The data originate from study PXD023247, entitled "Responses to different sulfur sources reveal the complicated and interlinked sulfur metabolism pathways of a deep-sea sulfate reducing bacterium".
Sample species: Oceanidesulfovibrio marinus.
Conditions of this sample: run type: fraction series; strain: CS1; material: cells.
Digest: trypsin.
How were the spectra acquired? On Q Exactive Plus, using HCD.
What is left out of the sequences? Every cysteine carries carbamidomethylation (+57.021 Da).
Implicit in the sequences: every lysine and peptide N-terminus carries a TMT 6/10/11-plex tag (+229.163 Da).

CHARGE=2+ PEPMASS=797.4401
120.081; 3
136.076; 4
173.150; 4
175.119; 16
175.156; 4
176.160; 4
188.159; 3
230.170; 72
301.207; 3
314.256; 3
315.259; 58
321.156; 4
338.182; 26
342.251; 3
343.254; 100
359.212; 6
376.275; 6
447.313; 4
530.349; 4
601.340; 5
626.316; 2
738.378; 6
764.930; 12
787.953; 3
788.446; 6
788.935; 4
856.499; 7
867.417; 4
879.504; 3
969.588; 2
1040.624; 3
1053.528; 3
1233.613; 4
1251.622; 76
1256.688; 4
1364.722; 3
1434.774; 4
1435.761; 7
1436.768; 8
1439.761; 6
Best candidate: IPTSVEIASEYR - 0.99
Modifications: only the fixed ones
Chemical formula: C68[13C]4H117N16[15N]O23
Precursor error: +2.7 ppm
Intensity explained: 79%
Bond coverage: 8 of 11
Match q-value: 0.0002
Protein match: Glutamine--fructose-6-phosphate aminotransferase [isomerizing] (glmS, A0ABX6NHY8)
Residues: 329-340
Order not shown by the fragments: P2-T3, S4-V5, S9-E10
Explained peaks: 136.076 imm Y | 175.119 y1 | 230.170 tag ion | 315.259 a1 | 321.156 y2-NH3 | 338.182 y2 | 343.254 b1 | 626.316 y11 2+ | 738.378 y6 | 856.499 b6 | 867.417 y7 | 969.588 b7 | 1040.624 b8 | 1053.528 y9 | 1233.613 y11-H2O | 1251.622 y11 | 1256.688 b10